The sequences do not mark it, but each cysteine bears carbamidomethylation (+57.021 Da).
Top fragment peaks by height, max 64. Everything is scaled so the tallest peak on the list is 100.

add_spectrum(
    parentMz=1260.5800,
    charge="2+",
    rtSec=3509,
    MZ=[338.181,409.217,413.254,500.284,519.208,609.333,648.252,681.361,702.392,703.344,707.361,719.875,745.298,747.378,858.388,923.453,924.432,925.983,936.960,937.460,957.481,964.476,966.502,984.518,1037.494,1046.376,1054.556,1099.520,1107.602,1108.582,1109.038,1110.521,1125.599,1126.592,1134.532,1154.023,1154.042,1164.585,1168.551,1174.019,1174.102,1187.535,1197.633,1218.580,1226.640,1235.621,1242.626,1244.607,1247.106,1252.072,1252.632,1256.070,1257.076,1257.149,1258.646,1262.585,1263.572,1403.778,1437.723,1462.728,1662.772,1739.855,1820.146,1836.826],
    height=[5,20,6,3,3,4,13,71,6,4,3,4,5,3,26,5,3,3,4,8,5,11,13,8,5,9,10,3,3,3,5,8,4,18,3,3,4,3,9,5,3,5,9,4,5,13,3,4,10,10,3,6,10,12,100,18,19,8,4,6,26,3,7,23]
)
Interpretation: (+26)-ETFDEPIPNVNEGEENASIAYR
Confidence: 0.40
Next best: none close
Observed mass: 2519.145 Da
Peaks accounted for:
338.181	y2
409.217	y3
519.208	b4
609.333	y5
648.252	b5
745.298	b6
858.388	b7
923.453	y8
936.960	y17^2
937.460	y17^2 isotope
1168.551	b10
1252.072	precursor-NH3^2
1662.772	y15

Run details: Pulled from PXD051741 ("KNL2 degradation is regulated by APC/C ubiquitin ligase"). Sampled organism(s): Arabidopsis thaliana. Digestion enzyme: trypsin. The data come from maXis.